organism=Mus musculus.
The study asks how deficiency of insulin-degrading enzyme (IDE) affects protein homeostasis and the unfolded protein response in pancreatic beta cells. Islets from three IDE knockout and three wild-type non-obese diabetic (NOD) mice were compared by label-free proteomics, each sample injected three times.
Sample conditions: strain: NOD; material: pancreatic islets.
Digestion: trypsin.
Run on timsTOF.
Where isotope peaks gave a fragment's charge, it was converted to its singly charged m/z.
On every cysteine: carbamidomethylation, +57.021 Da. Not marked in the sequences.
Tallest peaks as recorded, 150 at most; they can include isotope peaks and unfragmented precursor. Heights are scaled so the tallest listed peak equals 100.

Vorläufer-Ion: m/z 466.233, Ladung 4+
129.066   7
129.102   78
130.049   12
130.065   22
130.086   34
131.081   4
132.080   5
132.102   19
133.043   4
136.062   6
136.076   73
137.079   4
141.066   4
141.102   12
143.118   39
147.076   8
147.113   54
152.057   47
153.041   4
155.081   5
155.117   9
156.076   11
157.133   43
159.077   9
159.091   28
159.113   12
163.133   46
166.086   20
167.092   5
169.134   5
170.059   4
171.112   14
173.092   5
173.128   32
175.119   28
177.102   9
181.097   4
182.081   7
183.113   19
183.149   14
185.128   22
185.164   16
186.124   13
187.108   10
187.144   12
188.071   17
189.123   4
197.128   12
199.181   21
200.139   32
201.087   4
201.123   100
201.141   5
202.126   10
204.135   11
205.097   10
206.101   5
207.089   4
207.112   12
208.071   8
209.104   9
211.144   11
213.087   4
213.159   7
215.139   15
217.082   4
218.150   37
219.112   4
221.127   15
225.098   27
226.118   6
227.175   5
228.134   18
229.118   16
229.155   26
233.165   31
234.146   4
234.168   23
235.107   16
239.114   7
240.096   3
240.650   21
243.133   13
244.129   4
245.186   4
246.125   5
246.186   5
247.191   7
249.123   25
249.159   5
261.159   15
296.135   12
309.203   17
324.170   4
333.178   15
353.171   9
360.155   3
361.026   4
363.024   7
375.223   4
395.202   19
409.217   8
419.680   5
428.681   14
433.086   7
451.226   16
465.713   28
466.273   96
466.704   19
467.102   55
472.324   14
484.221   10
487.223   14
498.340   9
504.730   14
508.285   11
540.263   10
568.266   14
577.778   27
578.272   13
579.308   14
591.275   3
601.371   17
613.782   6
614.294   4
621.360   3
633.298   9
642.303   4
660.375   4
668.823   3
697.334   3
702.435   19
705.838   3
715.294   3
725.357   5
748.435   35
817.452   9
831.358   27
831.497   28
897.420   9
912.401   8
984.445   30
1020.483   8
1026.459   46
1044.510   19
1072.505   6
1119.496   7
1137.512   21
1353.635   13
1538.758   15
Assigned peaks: none made
Proposed sequence: not identified